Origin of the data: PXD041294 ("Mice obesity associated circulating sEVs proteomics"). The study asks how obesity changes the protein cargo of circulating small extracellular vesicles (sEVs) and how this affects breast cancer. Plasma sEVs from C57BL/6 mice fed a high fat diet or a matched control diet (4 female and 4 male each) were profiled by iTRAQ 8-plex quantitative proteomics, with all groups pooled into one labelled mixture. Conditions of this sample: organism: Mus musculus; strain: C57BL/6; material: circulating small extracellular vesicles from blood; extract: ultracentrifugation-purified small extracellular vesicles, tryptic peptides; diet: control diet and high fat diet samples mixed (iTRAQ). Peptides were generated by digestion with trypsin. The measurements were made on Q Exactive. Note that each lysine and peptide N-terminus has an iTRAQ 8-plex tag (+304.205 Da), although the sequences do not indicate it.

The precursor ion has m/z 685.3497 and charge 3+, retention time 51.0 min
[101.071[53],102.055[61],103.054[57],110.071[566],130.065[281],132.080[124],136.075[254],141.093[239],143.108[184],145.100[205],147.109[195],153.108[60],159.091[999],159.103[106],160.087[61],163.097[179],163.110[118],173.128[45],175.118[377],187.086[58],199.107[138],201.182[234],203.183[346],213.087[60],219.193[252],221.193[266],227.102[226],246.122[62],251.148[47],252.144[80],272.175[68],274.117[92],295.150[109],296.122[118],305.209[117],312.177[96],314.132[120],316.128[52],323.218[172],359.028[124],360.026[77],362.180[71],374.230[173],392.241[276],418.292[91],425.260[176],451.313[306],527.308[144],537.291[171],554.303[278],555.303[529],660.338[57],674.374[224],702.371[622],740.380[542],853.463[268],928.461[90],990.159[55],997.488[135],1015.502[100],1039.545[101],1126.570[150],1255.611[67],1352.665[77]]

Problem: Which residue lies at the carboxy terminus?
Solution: Arginine [R].

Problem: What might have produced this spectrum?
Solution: {"SYFPESWLWEIHR": "99%"}

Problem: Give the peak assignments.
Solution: {"y1": 175.118, "y2": 312.177, "y3": 425.260, "y4": 554.303, "y5": 740.380, "y6": 853.463, "y7": 1039.545, "y8": 1126.570, "y9": 1255.611, "y10": 1352.665, "b1": 392.241, "b2": 555.303, "b3": 702.371, "b5": 928.461, "b6": 1015.502, "y2-NH3": 295.150, "y5-NH3++": 362.180, "b2-H2O": 537.291, "b6-H2O": 997.488, "a2": 527.308, "a3": 674.374, "internal PE-CO": 199.107, "internal PE": 227.102, "internal SW-CO": 246.122, "internal IH": 251.148, "internal SW": 274.117, "internal PES-H2O": 296.122, "internal PES": 314.132, "internal WE": 316.128, "immonium E": 102.055, "immonium H": 110.071, "immonium Y": 136.075, "immonium W": 159.091, "intact tag": 305.209}